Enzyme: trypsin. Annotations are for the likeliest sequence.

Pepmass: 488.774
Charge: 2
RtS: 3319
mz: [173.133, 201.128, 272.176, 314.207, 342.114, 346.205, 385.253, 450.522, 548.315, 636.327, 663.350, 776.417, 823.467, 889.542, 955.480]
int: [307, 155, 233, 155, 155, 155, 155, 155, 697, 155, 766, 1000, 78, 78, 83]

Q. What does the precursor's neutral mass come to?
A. 975.533 Da = 2 × (m/z − 1.00728).

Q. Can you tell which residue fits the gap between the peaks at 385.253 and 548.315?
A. The gap equals 163.062 and corresponds to tyrosine (Y), which has a residue mass of 163.063.

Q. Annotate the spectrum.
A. y2 (272.18), y3 (385.25), y4 (548.32), y5 (663.35), y6 (776.42), b3 (314.21)

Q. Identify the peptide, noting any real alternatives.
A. SLLDYLPR
P(correct): 0.99
Not ruled out: none close

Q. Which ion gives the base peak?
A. The ion y6 accounts for m/z 776.417: the last 6 residues (LDYLPR), charge 1+.

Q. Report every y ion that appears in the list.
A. y2, y3, y4, y5 and y6.